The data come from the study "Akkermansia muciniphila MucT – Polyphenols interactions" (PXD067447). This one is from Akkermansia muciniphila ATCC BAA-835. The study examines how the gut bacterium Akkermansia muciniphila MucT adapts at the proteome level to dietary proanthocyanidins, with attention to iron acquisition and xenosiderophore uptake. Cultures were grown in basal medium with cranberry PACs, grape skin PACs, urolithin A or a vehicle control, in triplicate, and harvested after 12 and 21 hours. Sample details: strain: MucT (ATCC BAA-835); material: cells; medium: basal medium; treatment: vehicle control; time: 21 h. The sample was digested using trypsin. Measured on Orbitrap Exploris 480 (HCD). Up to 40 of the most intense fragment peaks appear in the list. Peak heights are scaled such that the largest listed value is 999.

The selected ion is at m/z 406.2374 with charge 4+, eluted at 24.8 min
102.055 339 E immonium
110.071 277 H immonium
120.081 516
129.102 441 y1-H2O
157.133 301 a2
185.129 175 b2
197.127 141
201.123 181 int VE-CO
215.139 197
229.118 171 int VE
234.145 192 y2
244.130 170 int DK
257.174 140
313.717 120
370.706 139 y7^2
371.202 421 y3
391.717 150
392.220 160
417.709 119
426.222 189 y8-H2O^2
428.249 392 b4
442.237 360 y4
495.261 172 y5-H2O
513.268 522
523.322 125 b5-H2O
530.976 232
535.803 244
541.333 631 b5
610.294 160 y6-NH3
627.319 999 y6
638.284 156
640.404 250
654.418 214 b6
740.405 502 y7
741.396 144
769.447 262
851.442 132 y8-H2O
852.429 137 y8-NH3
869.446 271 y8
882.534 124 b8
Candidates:
#1 LADKIIVELNAAHSK 0.99
Molecular formula: C72H124N20O22; Cleavages seen: 10 of 14; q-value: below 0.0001